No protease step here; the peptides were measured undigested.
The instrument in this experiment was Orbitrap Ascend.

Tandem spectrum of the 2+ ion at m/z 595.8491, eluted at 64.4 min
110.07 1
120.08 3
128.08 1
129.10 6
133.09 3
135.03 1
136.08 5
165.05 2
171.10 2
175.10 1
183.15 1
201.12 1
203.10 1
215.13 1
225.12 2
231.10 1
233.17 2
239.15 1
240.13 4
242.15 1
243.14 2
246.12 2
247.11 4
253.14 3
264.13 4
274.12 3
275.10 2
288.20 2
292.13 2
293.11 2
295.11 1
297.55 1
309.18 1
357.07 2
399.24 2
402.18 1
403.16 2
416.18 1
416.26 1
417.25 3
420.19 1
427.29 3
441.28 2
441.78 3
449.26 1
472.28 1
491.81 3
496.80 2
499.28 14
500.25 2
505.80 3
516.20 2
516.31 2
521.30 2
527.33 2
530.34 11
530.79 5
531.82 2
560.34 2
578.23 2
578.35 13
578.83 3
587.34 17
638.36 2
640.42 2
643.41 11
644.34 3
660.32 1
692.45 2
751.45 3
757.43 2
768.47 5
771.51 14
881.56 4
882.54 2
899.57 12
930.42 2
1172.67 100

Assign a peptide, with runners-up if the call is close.
QYQKILERL
Estimated confidence: confident, 99%

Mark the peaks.
m/z 587.34: parent-NH3^2
m/z 771.51: y6
m/z 899.57: y7
m/z 643.41: y5
m/z 136.08: imm. Y
m/z 264.13: a2
m/z 881.56: y7-H2O
m/z 417.25: y3
m/z 274.12: b2-H2O
m/z 441.78: y7-NH3^2
m/z 644.34: b5-NH3
m/z 521.30: b8-H2O^2
m/z 441.28: y7-H2O^2
m/z 403.16: b3-NH3
m/z 399.24: y3-H2O
m/z 531.82: y8^2
m/z 882.54: y7-NH3
m/z 288.20: y2
m/z 275.10: b2-NH3
m/z 757.43: b6-NH3
m/z 292.13: b2
m/z 420.19: b3
m/z 402.18: b3-H2O

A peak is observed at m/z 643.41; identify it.
The ion y5 accounts for m/z 643.41: the last 5 residues (ILERL), charge 1+.

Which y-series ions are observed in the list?
y2, y3, y5, y6, y7 and y8.

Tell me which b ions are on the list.
b2 and b3.

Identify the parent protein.
TGF-beta-activated kinase 1 and MAP3K7-binding protein 1 (TAB1, Q15750), residues 147 to 155.